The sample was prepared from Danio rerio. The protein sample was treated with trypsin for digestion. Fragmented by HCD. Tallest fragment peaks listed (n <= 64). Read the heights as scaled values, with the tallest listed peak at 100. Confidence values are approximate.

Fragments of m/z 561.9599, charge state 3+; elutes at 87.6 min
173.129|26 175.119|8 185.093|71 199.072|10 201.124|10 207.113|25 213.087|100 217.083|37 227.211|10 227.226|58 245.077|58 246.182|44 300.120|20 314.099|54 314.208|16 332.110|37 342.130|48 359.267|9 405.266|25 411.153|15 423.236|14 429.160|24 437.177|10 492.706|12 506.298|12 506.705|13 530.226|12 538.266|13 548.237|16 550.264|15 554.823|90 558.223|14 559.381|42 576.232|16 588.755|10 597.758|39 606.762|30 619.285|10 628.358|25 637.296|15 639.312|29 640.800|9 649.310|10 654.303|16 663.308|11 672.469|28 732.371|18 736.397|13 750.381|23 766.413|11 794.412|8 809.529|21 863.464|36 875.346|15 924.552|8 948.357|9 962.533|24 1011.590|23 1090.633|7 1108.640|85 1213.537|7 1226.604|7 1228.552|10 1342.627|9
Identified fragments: 246.18: y2 +VK, 359.27: y3 +L, 559.38: y5 +SL, 672.47: y6 +L, 809.53: y7 +H, 405.27: y7++, 924.55: y8 +D, 1011.59: y9 +S, 506.30: y9++, 1108.64: y10 +P, 554.82: y10++, 628.36: y11++ +F, 736.40: y13++ +ES, 213.09: b2 +PD, 342.13: b3 +E, 429.16: b4 +S, 576.23: b5 +F, 875.35: b8 +PSD, 506.71: b9++ +H, 606.76: b11++ +LS, 663.31: b12++ +L, 1090.63: y10-H2O, 411.15: b4-H2O, 558.22: b5-H2O, 597.76: b11-H2O++, 654.30: b12-H2O++, 185.09: a2, 548.24: a5, 173.13: LS-CO internal, 199.07: ES-H2O internal, 201.12: LS internal, 217.08: ES internal, 245.08: DE internal, 300.12: PSD internal, 314.10: DES-H2O internal, 314.21: LSL internal, 332.11: DES internal, 437.18: PSDH internal, 550.26: PSDHL internal, 637.30: PSDHLS internal
Call: PDESFPSDHLSLLVK
Match confidence: 0.99
Chemical formula: C76H118N18O25
Monoisotopic mass: 1682.8516 Da
Mass error: +3.7 ppm
Share of listed intensity explained: 75%
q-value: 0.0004
From protein: Protein angel homolog 1 (angel1, E7F7F7)
Neutral mass: 1682.858 Da
Cleavage: one end was not made by the enzyme
Residues whose order the peaks leave open: P1-D2, V14-K15